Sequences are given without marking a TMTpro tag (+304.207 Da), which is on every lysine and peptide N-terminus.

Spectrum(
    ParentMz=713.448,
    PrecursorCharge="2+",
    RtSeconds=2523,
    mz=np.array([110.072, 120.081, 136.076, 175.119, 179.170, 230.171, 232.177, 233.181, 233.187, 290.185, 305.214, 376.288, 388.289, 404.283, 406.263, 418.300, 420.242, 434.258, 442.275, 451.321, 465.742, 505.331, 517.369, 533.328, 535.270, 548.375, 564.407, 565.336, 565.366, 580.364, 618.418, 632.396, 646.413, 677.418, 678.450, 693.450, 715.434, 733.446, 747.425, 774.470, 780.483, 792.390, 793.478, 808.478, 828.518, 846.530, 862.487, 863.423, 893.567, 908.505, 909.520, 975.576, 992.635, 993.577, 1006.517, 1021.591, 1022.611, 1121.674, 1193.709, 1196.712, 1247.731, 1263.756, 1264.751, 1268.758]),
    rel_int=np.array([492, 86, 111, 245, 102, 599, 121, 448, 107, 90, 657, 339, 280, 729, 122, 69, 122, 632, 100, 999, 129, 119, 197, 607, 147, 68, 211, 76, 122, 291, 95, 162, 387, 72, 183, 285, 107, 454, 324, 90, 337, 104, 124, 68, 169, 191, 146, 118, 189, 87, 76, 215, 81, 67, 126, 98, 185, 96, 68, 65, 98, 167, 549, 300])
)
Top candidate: EVISLEK
How sure: tentative
Lower-ranked matches: EVLSLEK (tentative)
Fragment annotation under the best match: cleaved tag at 305.214; a1 at 406.263; b1 at 434.258; y1 at 451.321; a2 at 505.331; b2 at 533.328; y2 at 580.364; a3 at 618.418; b3 at 646.413; y3 at 693.450; b4-H2O at 715.434; b4 at 733.446; y4 at 780.483; b5-H2O at 828.518; b5 at 846.530; y5 at 893.567; b6 at 975.576; y6 at 992.635

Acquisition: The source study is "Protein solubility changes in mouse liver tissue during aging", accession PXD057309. The sample was sourced from Mus musculus. Protein cleavage by trypsin. Data were collected with HCD fragmentation on Orbitrap Exploris 480.